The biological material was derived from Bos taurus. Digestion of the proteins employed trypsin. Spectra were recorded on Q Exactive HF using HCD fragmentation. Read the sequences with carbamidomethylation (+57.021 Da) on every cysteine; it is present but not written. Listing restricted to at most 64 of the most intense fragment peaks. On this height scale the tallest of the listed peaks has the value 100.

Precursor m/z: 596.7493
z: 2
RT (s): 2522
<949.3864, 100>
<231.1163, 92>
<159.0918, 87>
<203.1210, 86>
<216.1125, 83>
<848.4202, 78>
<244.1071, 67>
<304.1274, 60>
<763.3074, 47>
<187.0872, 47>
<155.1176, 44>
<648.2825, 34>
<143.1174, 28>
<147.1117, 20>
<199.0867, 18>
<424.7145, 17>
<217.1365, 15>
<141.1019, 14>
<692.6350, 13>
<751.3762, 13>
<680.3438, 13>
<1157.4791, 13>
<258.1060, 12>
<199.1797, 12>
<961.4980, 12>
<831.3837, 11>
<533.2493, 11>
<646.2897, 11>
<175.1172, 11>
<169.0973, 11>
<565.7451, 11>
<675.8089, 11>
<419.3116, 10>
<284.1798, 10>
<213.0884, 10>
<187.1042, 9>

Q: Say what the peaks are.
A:
147.1117  y1 +K
533.2493  y4 +EQE
648.2825  y5 +D
763.3074  y6 +D
949.3864  y7 +W
244.1071  b2 +GW
216.1125  a2
159.0918  immonium W

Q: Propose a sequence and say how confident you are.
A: GWWDDEQEK
Match probability: 99%